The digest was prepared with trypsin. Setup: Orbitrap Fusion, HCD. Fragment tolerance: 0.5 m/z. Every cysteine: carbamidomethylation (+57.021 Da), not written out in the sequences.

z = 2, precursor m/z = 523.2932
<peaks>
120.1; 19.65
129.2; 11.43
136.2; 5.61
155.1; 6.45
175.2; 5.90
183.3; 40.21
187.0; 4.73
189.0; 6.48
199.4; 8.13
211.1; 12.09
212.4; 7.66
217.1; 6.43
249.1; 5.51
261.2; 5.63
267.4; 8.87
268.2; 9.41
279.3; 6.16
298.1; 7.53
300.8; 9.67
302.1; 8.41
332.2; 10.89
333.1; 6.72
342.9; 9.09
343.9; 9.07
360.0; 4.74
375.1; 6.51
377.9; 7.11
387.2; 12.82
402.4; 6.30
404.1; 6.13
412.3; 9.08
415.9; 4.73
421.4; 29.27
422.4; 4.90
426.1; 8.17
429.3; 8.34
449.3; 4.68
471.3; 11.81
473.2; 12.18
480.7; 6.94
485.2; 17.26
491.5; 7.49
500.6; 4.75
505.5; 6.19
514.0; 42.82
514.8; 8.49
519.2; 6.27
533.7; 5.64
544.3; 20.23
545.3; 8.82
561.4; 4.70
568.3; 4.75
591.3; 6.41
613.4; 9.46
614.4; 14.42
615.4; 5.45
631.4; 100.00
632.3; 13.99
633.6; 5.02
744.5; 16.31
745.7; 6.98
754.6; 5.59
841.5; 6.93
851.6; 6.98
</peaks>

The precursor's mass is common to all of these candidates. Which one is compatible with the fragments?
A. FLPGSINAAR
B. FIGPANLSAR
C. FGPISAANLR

Choice C, FGPISAANLR. Matched b and y fragment ions: 6 for A, 5 for B and 10 for C.

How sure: very high, 99%
What each peak is:
175.2	y1 +R
402.4	y3 +NL
473.2	y4 +A
544.3	y5 +A
631.4	y6 +S
744.5	y7 +I
841.5	y8 +P
421.4	y8^2
302.1	b3 +FGP
613.4	y6-H2O
187.0	b2-H2O
387.2	a4
514.0	p-H2O^2
545.3	y5 iso1
632.3	y6 iso1
745.7	y7 iso1